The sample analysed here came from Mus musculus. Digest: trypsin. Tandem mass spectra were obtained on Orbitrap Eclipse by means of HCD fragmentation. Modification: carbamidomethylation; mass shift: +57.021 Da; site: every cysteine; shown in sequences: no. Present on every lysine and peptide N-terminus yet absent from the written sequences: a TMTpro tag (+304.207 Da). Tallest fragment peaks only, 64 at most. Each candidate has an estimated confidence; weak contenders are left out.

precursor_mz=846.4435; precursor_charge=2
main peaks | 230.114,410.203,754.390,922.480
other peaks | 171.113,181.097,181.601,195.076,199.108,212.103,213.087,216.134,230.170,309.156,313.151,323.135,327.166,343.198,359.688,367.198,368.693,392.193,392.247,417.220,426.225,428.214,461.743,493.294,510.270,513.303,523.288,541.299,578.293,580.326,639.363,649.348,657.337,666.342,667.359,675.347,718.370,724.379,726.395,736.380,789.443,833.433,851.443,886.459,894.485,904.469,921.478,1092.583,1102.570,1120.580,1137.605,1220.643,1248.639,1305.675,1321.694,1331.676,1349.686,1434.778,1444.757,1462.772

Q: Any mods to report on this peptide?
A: No modifications to list.

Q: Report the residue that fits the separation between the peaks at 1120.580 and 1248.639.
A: The gap comes to 128.059. The residue that fits is glutamine (Q), residue mass 128.059.

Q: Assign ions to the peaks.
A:
| m/z | ion |
|---|---|
| 171.113 | internal PT-CO |
| 181.097 | internal PT-H2O |
| 199.108 | internal PT |
| 212.103 | y2-H2O |
| 213.087 | y2-NH3 |
| 230.114 | y2 |
| 309.156 | internal PTQ-H2O |
| 327.166 | internal PTQ |
| 343.198 | y3 |
| 367.198 | internal PAPT |
| 392.247 | b1 |
| 428.214 | internal PTQT |
| 493.294 | b2 |
| 541.299 | internal PTQTL |
| 580.326 | b3 |
| 639.363 | a4 |
| 649.348 | b4-H2O |
| 667.359 | b4 |
| 726.395 | a5 |
| 736.380 | b5-H2O |
| 754.390 | b5 |
| 833.433 | b6-H2O |
| 851.443 | b6 |
| 894.485 | a7 |
| 904.469 | b7-H2O |
| 922.480 | b7 |
| 1092.583 | a9 |
| 1102.570 | b9-H2O |
| 1120.580 | b9 |
| 1220.643 | a10 |
| 1248.639 | b10 |
| 1321.694 | a11 |
| 1331.676 | b11-H2O |
| 1349.686 | b11 |
| 1434.778 | a12 |
| 1444.757 | b12-H2O |
| 1462.772 | b12 |

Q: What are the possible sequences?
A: STSSSPAPTQTLPN (99%)

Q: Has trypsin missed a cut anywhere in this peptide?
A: Zero missed sites.